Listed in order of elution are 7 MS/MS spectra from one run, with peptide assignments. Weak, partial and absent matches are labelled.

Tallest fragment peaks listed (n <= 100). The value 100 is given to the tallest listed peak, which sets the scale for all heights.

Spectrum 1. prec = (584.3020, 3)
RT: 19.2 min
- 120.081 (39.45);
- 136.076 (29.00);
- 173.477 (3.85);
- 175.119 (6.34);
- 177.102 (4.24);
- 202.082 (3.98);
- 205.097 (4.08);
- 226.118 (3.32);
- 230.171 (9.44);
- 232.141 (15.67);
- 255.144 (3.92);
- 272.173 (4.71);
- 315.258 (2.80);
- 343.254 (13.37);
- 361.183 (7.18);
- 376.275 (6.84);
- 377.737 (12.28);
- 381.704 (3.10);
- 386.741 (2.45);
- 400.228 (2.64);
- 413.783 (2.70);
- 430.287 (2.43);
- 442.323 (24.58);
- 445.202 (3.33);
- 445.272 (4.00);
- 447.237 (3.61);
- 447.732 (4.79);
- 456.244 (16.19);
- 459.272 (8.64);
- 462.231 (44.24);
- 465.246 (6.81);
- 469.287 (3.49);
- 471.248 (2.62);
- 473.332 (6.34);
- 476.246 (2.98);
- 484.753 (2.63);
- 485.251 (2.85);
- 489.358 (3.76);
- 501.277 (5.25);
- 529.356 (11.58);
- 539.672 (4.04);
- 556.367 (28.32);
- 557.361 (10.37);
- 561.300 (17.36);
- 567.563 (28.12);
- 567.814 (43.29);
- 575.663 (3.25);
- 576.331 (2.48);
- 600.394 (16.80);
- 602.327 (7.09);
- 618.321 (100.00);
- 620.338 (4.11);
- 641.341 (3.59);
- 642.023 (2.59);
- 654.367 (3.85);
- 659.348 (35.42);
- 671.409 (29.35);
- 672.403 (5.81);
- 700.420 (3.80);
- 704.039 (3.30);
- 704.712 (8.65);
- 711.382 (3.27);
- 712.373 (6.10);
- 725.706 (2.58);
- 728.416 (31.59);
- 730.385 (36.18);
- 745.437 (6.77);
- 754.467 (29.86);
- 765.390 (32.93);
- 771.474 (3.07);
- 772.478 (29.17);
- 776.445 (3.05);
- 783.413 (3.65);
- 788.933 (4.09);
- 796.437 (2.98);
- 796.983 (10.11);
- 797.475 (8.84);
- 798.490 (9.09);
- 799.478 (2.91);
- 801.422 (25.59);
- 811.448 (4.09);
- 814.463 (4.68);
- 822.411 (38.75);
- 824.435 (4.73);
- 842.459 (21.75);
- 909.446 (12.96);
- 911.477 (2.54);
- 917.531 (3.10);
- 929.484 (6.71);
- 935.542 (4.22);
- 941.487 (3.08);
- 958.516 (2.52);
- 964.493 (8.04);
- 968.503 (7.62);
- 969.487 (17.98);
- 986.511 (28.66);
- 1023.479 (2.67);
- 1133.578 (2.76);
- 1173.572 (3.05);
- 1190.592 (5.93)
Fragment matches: {"y1": 175.119, "y2": 232.141, "y3": 361.183, "y4": 462.231, "y5": 561.300, "y6": 618.321, "y7": 765.390, "y8": 822.411, "y9": 909.446, "y10": 1023.479, "b1": 343.254, "b2": 442.323, "b3": 556.367, "b5": 728.416, "b6": 842.459, "b7": 929.484, "b8": 986.511, "b9": 1133.578, "b10": 1190.592, "y4-NH3": 445.202, "b4-NH3": 654.367, "b5-NH3": 711.382, "b7-H2O": 911.477, "b8-H2O": 968.503, "b8-NH3": 969.487, "b10-NH3": 1173.572, "a1": 315.258, "a5": 700.420, "a6": 814.463, "a8": 958.516, "int GF-CO": 177.102, "int NS": 202.082, "int GF": 205.097, "Imm-F": 120.081, "whole tag": 230.171}
Best match: (tmt)-LVNN(deam)GNSGFGVTEGR [0.98]

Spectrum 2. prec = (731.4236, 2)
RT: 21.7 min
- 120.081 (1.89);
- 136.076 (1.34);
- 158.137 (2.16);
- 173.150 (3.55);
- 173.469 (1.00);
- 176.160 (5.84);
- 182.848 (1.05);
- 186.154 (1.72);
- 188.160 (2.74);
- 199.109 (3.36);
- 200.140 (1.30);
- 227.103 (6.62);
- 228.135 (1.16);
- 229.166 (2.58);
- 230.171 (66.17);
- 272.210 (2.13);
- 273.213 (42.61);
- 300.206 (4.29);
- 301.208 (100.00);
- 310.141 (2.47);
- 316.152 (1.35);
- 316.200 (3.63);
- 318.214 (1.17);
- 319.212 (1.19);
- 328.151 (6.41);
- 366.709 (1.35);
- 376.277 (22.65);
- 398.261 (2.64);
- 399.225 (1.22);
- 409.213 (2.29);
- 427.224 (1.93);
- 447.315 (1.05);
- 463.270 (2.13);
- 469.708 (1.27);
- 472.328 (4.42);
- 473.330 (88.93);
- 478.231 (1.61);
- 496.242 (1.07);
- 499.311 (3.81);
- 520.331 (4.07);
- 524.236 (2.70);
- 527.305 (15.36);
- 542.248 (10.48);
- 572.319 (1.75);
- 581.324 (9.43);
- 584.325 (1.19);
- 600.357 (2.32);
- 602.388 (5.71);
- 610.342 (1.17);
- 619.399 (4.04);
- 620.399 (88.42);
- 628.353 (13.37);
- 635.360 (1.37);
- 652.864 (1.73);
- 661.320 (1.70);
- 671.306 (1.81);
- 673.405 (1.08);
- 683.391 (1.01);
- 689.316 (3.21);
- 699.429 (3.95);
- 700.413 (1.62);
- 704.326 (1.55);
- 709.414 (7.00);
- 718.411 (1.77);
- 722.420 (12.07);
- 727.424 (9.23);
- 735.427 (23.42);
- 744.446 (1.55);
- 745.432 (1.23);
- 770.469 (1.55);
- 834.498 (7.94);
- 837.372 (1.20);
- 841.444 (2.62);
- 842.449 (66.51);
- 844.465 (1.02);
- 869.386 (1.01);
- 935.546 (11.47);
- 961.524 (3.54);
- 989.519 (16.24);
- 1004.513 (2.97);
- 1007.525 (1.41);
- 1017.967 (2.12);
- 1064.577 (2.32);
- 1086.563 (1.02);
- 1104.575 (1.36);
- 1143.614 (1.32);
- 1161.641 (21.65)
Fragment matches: {"y1": 376.277, "y2": 473.330, "y3": 620.399, "y4": 735.427, "y5": 834.498, "y6": 935.546, "y8": 1161.641, "y8++": 581.324, "b1": 301.208, "b2": 398.261, "b3": 527.305, "b4": 628.353, "b5": 727.424, "b6": 842.449, "b7": 989.519, "b8": 1086.563, "y3-H2O": 602.388, "y8-H2O++": 572.319, "b4-H2O": 610.342, "b5-H2O": 709.414, "a1": 273.213, "a3": 499.311, "a4": 600.357, "a5": 699.429, "a7": 961.524, "parent-H2O++": 722.420, "int PE-CO": 199.109, "int PE": 227.103, "int PET-H2O": 310.141, "int TVD": 316.152, "int PET": 328.151, "int PETVD": 542.248, "int PETVDF": 689.316, "Imm-F": 120.081, "whole tag": 230.171}
Best match: (tmt)-APETVDFPK(tmt) [0.99]

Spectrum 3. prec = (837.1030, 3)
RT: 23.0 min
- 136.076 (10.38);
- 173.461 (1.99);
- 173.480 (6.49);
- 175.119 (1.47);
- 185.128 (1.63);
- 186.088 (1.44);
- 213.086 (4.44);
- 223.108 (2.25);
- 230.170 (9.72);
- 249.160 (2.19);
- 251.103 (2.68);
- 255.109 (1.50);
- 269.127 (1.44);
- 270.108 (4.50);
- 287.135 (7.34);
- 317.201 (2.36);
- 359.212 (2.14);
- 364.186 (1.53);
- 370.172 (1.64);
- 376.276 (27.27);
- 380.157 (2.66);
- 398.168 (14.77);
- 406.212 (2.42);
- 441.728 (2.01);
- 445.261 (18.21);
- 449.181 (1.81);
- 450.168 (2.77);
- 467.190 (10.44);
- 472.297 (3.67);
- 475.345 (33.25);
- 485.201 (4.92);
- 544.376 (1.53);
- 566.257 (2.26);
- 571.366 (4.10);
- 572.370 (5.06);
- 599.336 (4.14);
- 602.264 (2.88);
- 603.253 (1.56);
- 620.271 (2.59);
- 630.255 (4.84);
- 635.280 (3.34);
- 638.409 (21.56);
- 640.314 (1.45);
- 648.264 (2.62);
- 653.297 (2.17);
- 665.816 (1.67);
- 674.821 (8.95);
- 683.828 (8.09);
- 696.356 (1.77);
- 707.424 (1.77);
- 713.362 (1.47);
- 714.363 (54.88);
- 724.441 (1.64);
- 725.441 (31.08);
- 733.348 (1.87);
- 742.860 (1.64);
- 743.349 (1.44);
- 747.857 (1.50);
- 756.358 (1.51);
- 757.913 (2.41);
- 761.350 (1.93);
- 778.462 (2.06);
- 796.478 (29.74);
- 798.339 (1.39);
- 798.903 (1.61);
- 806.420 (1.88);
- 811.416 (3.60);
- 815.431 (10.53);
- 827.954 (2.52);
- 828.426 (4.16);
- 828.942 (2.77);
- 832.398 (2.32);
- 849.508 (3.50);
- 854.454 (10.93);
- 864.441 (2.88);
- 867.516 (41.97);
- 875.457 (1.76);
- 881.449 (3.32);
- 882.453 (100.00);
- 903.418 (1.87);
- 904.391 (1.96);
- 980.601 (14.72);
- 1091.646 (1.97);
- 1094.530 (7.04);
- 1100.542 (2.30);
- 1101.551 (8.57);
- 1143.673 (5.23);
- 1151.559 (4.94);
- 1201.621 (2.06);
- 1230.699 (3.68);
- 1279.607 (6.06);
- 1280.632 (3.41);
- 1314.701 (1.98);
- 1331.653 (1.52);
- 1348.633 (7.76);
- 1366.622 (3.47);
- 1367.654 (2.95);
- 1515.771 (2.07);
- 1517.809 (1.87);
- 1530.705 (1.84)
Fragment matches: {"y1": 376.276, "y2": 475.345, "y3": 638.409, "y4": 725.441, "y5": 796.478, "y6": 867.516, "y7": 980.601, "y8": 1143.673, "y9": 1230.699, "b1": 317.201, "b2": 445.261, "b4": 599.336, "b5": 714.363, "b6": 811.416, "b7": 882.453, "b9": 1094.530, "b10": 1151.559, "b11": 1279.607, "y4-H2O": 707.424, "y5-H2O": 778.462, "y6-H2O": 849.508, "b5-H2O": 696.356, "b7-H2O": 864.441, "b12-H2O": 1348.633, "a7": 854.454, "int IA": 185.128, "int GQ": 186.088, "int DP": 213.086, "int SY-CO": 223.108, "int SY": 251.103, "int PGD": 270.108, "int SYI": 364.186, "int QPGD": 398.168, "int PDGQS": 485.201, "int PAPDGQ": 566.257, "int PDGQSY": 648.264, "Imm-Y": 136.076, "whole tag": 230.170}
Best match: (tmt)-SQPGDPAPDGQSYIAASYVK(tmt) [0.99]

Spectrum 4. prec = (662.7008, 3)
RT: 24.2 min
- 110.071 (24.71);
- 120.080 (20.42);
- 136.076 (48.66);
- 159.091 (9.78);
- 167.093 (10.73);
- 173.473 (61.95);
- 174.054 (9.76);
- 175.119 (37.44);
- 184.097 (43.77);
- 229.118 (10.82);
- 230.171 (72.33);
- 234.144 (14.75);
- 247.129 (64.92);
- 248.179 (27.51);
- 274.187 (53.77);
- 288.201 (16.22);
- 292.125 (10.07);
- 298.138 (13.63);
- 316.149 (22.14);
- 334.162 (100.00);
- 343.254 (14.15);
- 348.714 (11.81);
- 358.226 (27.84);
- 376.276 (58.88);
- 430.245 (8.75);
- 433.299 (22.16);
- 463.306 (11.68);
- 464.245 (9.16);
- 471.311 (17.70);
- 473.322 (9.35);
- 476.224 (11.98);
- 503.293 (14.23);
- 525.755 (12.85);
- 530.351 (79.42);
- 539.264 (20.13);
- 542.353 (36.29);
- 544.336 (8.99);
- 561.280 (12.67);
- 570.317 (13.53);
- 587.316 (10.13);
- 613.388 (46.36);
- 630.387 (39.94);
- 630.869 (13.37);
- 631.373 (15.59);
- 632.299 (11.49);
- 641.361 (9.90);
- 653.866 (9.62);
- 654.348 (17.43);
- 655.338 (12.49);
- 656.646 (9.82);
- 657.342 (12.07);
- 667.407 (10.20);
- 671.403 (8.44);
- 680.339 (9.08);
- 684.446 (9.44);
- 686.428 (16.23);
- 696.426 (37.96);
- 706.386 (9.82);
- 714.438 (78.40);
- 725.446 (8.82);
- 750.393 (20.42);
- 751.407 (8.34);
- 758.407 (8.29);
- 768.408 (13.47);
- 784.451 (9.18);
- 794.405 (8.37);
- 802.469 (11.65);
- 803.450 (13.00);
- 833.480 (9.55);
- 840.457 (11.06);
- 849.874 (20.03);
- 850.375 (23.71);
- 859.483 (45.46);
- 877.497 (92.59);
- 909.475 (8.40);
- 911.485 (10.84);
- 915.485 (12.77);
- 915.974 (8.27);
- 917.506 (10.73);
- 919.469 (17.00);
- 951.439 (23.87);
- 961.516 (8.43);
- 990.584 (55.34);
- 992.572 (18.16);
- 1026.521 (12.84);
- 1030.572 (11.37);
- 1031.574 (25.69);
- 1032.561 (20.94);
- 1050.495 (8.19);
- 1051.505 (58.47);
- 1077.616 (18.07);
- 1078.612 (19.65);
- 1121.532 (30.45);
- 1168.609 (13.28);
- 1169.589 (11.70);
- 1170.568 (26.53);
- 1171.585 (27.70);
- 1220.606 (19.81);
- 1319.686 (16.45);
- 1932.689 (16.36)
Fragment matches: {"y1": 376.276, "y2": 433.299, "y3": 530.351, "y4": 667.407, "b2": 358.226, "b4": 570.317, "b6": 951.439, "b7": 1050.495, "b8": 1121.532, "b9": 1220.606, "b10": 1319.686, "b12-H2O++": 768.408, "Imm-H": 110.071, "Imm-Y": 136.076, "Imm-W": 159.091, "whole tag": 230.171}
Best match: (tmt)-GAPDYW(diox)VAVVHPGK(tmt) [0.90]

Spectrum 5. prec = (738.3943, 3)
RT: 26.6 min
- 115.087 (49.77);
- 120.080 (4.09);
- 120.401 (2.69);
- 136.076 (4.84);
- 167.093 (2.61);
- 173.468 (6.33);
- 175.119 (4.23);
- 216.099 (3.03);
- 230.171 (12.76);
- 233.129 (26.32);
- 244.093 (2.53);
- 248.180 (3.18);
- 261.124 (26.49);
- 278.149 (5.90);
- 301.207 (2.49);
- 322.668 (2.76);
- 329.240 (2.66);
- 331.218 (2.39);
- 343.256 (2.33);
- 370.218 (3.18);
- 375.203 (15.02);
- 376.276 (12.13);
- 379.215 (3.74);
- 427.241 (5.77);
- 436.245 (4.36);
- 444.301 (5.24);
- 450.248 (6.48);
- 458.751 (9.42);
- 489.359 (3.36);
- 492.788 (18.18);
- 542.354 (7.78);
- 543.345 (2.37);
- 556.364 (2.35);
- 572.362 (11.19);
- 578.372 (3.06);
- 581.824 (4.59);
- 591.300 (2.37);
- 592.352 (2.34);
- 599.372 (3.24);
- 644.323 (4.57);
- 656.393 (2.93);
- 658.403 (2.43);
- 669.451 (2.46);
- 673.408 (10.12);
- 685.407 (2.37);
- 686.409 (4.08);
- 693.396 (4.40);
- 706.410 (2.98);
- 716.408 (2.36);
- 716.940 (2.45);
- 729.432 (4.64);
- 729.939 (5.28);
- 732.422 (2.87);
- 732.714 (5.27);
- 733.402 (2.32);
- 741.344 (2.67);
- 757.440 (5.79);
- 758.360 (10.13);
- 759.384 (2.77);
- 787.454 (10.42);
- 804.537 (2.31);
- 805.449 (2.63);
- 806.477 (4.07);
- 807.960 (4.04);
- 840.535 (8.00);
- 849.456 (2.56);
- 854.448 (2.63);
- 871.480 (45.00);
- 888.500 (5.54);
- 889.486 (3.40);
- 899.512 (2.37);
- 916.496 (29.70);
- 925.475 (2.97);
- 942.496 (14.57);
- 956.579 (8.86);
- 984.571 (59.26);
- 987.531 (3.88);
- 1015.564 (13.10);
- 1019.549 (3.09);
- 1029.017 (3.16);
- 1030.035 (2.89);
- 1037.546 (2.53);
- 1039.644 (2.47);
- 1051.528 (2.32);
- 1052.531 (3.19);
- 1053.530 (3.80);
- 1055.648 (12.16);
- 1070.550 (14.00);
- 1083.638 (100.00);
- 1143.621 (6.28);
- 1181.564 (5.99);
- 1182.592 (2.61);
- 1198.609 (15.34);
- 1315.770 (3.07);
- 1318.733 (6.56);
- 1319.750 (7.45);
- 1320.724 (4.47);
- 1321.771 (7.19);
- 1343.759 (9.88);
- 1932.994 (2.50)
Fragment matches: {"y1": 175.119, "y3": 379.215, "y4": 450.248, "y5": 644.323, "y5++": 322.668, "y8": 942.496, "y9": 1070.550, "y10": 1198.609, "b1": 331.218, "b2": 444.301, "b3": 572.362, "b4": 673.408, "b5": 787.454, "b6": 916.496, "b7": 1015.564, "b8": 1143.621, "y6-NH3": 741.344, "y8-NH3": 925.475, "y9-NH3": 1053.530, "y10-NH3++": 591.300, "a6": 888.500, "parent-NH3+++": 732.714, "Imm-F": 120.080, "whole tag": 230.171}
Best match: (tmt)-TLQTNEVQQALNH(cam)AGFR [0.75] or something else [0.25]

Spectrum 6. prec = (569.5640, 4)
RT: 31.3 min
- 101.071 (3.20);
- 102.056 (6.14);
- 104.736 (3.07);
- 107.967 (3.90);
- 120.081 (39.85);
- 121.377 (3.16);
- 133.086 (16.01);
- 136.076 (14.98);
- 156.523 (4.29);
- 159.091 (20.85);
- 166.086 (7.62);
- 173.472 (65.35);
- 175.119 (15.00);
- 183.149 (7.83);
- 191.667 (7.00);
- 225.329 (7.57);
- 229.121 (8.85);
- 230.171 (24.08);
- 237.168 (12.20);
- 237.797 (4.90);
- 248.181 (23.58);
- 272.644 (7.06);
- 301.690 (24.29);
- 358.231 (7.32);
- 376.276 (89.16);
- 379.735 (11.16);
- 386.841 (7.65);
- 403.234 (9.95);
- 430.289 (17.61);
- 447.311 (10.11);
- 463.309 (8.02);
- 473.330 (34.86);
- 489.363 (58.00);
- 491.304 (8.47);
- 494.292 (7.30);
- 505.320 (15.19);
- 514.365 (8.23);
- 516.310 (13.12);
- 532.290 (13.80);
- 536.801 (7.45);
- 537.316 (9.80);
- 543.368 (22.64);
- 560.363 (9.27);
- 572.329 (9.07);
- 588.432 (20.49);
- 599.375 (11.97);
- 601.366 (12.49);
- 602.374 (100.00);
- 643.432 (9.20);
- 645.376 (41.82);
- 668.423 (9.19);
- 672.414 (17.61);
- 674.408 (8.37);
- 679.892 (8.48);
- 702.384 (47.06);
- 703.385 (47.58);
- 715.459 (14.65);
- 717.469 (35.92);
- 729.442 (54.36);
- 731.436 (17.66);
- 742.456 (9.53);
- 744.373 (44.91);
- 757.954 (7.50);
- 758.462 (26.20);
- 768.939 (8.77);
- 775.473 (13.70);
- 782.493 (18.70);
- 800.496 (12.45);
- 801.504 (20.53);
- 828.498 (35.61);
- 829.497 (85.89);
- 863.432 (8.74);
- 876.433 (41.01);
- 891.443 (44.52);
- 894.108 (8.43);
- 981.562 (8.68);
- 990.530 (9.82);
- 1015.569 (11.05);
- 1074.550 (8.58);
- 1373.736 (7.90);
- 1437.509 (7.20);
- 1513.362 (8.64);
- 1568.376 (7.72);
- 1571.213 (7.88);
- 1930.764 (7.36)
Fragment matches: {"y1": 376.276, "y2": 505.320, "y3": 602.374, "y3++": 301.690, "y4": 715.459, "y4++": 358.231, "b4": 532.290, "b5": 645.376, "b6": 758.462, "b7": 829.497, "b8": 1015.569, "a7": 801.504, "Imm-E": 102.056, "Imm-W": 159.091, "whole tag": 230.171}
Best match: (tmt)-SSAGLLAWGAGAGC(cam)ALPEK(tmt) as its M+1 isotope [0.99]

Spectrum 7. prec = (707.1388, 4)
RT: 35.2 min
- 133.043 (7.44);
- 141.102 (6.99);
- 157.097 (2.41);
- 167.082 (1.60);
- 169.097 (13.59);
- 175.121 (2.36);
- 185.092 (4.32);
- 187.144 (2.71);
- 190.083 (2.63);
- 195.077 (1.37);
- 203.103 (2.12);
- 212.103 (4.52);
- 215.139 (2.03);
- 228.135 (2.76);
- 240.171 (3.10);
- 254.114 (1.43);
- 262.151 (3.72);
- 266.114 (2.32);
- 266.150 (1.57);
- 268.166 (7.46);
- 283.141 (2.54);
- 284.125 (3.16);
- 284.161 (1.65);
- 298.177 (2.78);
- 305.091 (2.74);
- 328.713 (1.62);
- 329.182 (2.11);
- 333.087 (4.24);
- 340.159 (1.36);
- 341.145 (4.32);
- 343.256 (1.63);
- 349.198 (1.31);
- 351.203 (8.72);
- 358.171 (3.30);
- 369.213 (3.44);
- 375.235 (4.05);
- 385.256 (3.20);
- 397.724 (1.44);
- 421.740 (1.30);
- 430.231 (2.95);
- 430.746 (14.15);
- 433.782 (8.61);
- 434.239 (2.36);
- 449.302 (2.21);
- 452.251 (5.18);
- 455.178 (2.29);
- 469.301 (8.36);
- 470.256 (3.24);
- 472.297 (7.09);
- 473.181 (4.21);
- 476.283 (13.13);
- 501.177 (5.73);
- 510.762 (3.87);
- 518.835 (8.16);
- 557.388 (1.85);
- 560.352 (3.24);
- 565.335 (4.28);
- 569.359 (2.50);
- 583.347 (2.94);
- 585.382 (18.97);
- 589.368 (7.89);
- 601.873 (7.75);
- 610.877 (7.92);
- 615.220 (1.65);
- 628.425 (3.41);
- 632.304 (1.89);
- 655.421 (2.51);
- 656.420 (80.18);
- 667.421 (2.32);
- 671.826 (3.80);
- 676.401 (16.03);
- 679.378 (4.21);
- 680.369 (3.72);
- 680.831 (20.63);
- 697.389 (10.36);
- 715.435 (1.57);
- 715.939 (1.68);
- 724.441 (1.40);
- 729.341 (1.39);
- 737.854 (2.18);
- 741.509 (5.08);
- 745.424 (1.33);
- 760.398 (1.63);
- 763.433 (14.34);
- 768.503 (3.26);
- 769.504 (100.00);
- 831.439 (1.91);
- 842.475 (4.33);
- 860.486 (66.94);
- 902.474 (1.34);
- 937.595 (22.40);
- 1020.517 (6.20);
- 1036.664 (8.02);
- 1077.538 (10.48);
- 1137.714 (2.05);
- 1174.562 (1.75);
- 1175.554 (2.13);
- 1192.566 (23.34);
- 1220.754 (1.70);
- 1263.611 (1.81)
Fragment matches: {"y1": 175.121, "y2": 262.151, "y3": 375.235, "y4": 476.283, "y5": 589.368, "y6": 676.401, "y7": 763.433, "y8": 860.486, "y8++": 430.746, "y9": 1020.517, "y9++": 510.762, "y10": 1077.538, "y11": 1192.566, "y12": 1263.611, "y12++": 632.304, "y13++": 680.831, "y14++": 737.854, "b1": 343.256, "b2": 472.297, "b3": 585.382, "b4": 656.420, "b5": 769.504, "b7": 937.595, "b8": 1036.664, "b9": 1137.714, "y7-H2O": 745.424, "y8-H2O": 842.475, "y8-H2O++": 421.740, "y11-H2O": 1174.562, "y13-H2O++": 671.826, "y14-NH3++": 729.341, "b10-H2O": 1220.754, "a3": 557.388, "a4": 628.425, "a5": 741.509, "int PA-CO": 141.102, "int PS-CO": 157.097, "int PS-H2O": 167.082, "int PA": 169.097, "int PS": 185.092, "int TI-CO": 187.144, "int TT": 203.103, "int NP": 212.103, "int TI": 215.139, "int IN": 228.135, "int PAV": 268.166, "int NPA": 283.141, "int PAN(deam)": 284.125, "int TIN": 329.182, "int N(deam)GC(cam)": 333.087, "int PAN(deam)G": 341.145, "int PAVT": 369.213, "int TTIN": 430.231, "int PAN(deam)GC(cam)": 501.177, "int PAVTTI": 583.347, "Imm-C(cam)": 133.043}
Best match: (tmt)-LELALPAVTTINPAN(deam)GC(cam)PSSLTLSR [0.99]

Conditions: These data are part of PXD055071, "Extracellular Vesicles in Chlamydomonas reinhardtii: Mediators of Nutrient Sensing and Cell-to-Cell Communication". Source species: Chlamydomonas reinhardtii. Sample conditions: material: extracellular vesicles from culture medium. The sample was digested using trypsin. The instrument was Orbitrap Fusion, and the fragmentation method was HCD.